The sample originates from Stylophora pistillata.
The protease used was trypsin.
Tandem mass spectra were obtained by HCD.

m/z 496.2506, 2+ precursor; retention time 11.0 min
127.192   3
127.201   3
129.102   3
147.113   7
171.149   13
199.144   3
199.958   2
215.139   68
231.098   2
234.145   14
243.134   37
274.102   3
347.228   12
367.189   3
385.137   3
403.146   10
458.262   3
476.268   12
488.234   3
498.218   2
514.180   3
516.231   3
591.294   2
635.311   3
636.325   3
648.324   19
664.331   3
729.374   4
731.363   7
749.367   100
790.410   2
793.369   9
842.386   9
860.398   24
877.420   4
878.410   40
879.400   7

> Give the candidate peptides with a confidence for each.
#1 IETGDELSK [near certain]

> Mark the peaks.
129.10 -> y_1-H2O, 147.11 -> y_1, 215.14 -> a_2, 231.10 -> int. ET, 234.15 -> y_2, 243.13 -> b_2, 274.10 -> int. TGD, 347.23 -> y_3, 403.15 -> int. ETGD, 458.26 -> y_4-H2O, 476.27 -> y_4, 488.23 -> a_5, 498.22 -> b_5-H2O, 516.23 -> b_5, 591.29 -> y_5, 648.32 -> y_6, 731.36 -> y_7-H2O, 749.37 -> y_7, 860.40 -> y_8-H2O, 878.41 -> y_8

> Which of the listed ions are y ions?
y1, y2, y3, y4, y5, y6, y7 and y8.

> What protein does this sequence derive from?
Coactosin-like protein (COTL1, A0A2B4SSA2), residues 63 to 71.